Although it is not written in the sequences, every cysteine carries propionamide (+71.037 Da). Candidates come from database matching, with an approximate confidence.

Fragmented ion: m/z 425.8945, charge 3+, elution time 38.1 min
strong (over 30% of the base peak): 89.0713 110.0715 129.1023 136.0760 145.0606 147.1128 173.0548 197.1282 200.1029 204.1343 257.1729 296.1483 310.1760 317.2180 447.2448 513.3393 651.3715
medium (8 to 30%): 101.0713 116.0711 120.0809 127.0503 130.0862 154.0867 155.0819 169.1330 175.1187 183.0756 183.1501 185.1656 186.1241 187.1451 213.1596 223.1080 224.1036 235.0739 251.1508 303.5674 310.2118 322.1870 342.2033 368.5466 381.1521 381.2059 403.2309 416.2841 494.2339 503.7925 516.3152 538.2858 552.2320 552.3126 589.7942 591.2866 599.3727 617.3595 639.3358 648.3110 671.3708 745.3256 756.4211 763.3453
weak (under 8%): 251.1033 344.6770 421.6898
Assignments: imm(Q) (101.0713), imm(H) (110.0715), y1-H2O (129.1023), y1-NH3 (130.0862), a2 (145.0606), y1 (147.1128), internal GP (155.0819), internal PV-CO (169.1330), b2 (173.0548), internal VL-CO (185.1656), y2-H2O (186.1241), internal PV (197.1282), y2 (204.1343), internal VL (213.1596), internal LH (251.1508), y5 2+ (257.1729), internal PVL (310.2118), y3 (317.2180), y10 3+ (368.5466), internal HQD (381.1521), y4 (416.2841), b8-H2O 2+ (421.6898), y8 2+ (447.2448), internal LHQD (494.2339), y9 2+ (503.7925), y5 (513.3393), y10 2+ (552.3126), internal PLHQD (591.2866), b6 (648.3110), b7-H2O (745.3256), y7 (756.4211), b7 (763.3453)
What it could be:
* DGPLHQDPVLGK [very strong, 99%]
Share of listed intensity explained: 59%
Bonds covered: 10 of 11
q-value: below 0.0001
Protein's organism: Bos taurus
Residues whose order the peaks leave open: D1-G2

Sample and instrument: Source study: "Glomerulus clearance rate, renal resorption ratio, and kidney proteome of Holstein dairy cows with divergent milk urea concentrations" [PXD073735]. Species sampled: Bos taurus. Conditions of this sample: strain: German Holstein; material: kidney cortex and medulla; medium: total mixed ration, 15% crude protein. Digestion: trypsin. Instrument | Q Exactive HF.